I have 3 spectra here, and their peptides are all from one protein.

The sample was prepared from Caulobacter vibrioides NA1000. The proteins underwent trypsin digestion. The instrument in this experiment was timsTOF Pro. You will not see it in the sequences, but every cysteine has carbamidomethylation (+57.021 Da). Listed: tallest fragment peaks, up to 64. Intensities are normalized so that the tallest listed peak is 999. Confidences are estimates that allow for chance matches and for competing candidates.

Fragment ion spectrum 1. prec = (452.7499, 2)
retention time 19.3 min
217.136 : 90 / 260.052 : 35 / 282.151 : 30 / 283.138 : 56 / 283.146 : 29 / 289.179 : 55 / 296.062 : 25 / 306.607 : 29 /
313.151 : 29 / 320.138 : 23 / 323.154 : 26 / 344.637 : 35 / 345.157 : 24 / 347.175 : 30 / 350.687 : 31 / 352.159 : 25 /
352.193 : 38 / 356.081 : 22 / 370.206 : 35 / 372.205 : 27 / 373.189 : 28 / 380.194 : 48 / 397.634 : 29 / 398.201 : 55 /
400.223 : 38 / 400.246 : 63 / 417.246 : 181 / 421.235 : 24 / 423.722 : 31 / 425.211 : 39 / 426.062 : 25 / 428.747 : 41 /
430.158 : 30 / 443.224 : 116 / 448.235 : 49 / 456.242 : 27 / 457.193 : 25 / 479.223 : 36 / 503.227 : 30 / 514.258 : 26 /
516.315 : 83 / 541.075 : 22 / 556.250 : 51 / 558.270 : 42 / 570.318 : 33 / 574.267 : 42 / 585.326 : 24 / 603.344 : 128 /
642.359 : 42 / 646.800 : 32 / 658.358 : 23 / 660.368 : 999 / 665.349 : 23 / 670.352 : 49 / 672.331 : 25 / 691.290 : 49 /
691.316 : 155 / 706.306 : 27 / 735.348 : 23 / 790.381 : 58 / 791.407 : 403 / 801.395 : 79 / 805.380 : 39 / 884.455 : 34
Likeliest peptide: LMGSVQAAK - high
Peak annotations:
417.246  y_4
516.315  y_5 +V
603.344  y_6 +S
660.368  y_7 +G
791.407  y_8 +M
400.223  y_4-NH3
642.359  y_7-H2O
217.136  a_2
370.206  internal VQAA

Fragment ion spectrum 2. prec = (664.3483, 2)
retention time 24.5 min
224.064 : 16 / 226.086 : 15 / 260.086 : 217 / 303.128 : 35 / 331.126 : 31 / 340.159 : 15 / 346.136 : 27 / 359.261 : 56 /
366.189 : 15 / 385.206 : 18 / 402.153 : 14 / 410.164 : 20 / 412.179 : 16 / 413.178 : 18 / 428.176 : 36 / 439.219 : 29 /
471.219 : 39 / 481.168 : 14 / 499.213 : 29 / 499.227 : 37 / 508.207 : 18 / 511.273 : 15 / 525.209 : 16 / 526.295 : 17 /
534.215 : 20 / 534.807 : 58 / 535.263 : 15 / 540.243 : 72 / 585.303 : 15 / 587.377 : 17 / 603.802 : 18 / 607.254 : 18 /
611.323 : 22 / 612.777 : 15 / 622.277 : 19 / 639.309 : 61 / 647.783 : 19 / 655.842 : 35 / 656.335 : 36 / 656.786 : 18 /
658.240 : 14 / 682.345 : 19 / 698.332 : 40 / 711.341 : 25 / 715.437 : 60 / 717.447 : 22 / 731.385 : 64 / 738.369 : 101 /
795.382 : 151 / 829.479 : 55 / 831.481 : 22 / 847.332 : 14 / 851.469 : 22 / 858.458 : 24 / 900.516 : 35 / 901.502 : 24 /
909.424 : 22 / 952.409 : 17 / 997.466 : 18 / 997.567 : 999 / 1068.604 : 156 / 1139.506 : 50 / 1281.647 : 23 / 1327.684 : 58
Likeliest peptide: SGDAPANQEVVLK - high
Peak annotations:
359.261  y_3 +VLK
587.377  y_5 +EV
715.437  y_6 +Q
829.479  y_7 +N
900.516  y_8 +A
997.567  y_9 +P
1068.604  y_10 +A
534.807  y_10 2+
260.086  b_3 +SGD
331.126  b_4 +A
428.176  b_5 +P
499.213  b_6 +A
526.295  y_10-NH3 2+
410.164  b_5-H2O
952.409  b_10-NH3
303.128  a_4
471.219  a_6
655.842  precursor-NH3 2+
1327.684  precursor
540.243  internal PANQE
639.309  internal PANQEV

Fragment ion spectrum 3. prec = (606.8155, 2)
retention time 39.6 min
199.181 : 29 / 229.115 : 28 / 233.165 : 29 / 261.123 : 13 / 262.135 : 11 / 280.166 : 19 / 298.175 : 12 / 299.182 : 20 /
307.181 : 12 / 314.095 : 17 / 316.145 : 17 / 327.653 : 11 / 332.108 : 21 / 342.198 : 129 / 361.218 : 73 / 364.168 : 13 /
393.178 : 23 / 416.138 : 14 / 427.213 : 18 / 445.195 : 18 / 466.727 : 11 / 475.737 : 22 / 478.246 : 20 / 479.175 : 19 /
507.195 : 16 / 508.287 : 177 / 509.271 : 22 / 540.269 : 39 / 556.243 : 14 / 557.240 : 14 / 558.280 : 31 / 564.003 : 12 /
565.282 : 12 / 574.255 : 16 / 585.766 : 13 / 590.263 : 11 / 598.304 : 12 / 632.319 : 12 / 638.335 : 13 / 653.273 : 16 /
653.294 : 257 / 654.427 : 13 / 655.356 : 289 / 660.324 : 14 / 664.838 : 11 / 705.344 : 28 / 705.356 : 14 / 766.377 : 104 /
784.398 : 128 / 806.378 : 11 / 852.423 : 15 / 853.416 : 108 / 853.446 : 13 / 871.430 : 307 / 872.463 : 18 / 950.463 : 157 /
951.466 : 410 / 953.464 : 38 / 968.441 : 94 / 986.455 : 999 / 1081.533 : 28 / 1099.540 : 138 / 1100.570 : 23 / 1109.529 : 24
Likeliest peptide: LIDSEFFSVR - high
Peak annotations:
361.218  y_3 +SVR
508.287  y_4 +F
655.356  y_5 +F
784.398  y_6 +E
871.430  y_7 +S
986.455  y_8 +D
1099.540  y_9 +I
342.198  b_3 +LID
558.280  b_5 +SE
705.344  b_6 +F
638.335  y_5-NH3
853.416  y_7-H2O
427.213  y_7-H2O 2+
968.441  y_8-H2O
1081.533  y_9-H2O
540.269  b_5-H2O
199.181  a_2
598.304  precursor-NH3 2+
314.095  internal DSE-H2O
332.108  internal DSE
445.195  internal IDSE
479.175  internal DSEF
Another precursor seems to contribute: FIPSLPYMDK, 2+, precursor 605.81. Ions: y_3 393.178, y_4 556.243, y_5 653.294, y_6 766.377, y_8 950.463

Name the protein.
5-methylcytosine-specific restriction enzyme MRR (CCNA_00658, A0A0H3C4A5).

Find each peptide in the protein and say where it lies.
SGDAPANQEVVLK (258-270), LMGSVQAAK (271-279), LIDSEFFSVR (298-307).

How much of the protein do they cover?
The sequence coverage is 32 of 347 residues, equal to 9%.